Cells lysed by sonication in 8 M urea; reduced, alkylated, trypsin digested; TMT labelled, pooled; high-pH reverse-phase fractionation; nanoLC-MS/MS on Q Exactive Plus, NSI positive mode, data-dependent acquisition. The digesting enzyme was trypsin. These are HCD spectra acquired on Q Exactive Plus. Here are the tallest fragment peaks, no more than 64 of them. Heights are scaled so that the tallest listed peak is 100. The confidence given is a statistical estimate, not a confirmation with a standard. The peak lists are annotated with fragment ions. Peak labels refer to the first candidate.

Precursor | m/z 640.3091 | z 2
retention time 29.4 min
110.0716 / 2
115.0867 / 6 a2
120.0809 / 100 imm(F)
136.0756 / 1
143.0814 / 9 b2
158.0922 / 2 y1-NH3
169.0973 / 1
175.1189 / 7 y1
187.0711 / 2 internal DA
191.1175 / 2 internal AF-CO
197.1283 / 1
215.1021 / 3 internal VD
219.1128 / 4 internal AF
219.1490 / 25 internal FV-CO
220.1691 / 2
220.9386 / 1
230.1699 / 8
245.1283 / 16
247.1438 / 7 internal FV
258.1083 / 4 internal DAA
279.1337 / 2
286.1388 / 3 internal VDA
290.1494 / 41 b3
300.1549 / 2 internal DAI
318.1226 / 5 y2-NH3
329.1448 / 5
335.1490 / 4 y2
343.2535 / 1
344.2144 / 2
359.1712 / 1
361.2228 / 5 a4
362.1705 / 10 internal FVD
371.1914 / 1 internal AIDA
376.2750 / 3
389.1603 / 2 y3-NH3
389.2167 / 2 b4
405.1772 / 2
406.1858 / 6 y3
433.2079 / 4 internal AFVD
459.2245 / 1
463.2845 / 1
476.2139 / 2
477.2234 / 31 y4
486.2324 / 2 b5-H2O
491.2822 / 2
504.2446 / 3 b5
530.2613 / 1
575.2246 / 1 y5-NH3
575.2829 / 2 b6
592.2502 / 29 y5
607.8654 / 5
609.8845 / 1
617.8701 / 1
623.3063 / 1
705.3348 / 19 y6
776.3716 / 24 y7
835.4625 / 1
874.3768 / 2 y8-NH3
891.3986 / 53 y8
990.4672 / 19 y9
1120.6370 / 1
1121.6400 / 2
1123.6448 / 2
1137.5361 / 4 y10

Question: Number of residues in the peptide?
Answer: Peptide length = 12 residues.

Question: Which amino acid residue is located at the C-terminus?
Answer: Arginine (R).

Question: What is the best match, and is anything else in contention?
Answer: AAFVDAIDAAC[Carbamidomethyl]R, probability 0.99